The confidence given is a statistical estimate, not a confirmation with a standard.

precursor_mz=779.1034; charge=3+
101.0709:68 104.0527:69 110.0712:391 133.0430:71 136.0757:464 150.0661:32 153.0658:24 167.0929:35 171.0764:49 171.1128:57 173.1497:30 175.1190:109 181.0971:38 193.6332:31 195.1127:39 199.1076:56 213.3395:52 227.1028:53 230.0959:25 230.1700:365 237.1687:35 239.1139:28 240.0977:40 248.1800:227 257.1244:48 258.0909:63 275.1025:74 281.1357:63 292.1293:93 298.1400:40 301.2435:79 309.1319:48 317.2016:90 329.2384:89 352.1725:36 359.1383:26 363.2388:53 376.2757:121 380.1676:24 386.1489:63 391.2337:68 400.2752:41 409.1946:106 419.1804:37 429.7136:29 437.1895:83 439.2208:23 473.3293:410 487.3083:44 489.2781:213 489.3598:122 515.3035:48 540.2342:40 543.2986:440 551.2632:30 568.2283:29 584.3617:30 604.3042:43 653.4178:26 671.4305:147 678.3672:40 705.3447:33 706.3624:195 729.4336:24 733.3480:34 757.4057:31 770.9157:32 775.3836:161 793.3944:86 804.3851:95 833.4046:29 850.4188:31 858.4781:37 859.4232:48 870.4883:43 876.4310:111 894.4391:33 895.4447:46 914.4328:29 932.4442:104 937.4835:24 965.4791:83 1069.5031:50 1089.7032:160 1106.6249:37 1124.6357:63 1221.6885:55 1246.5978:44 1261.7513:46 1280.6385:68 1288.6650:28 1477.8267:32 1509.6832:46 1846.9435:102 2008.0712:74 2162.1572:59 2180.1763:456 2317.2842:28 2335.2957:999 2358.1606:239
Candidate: (+229.16)-VASLEESEGN(+0.98)K(+229.16)QDLK(+229.16)
Probability correct: 90%
Theoretical neutral mass: 2334.2887 Da
Precursor mass error: -0.1 ppm
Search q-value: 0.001
Protein: Cytoskeleton-associated protein 4 (CKAP4, Q07065)
Position in protein: 273-287
Taxon: Homo sapiens
Order not fixed by the main ion series: L4-E5, S7-E8, G9-N10, K11-D13
What each peak is:
mz,ion
101.0709,immonium Q
230.1700,intact tag
301.2435,a1
329.2384,b1
376.2757,y1
400.2752,b2
487.3083,b3
489.3598,y2
729.4336,b5
858.4781,b6
1089.7032,y5
1246.5978,b10
1261.7513,y7
1477.8267,y9
1846.9435,b13
2335.2957,prec

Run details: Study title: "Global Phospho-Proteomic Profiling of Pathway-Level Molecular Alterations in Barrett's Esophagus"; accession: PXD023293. Sample from Homo sapiens. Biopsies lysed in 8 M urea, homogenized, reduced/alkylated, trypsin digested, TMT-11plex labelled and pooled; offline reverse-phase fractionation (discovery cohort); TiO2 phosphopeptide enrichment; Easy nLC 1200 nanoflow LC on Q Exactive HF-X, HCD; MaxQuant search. Conditions of this sample: material: esophageal biopsy; multiplexed: Barrett's esophagus, paired adjacent normal and non-Barrett's control biopsies. The peptides result from digestion with trypsin. For these measurements the instrument was Q Exactive HF-X. The software merged each recognised isotope cluster into one peak at charge 1.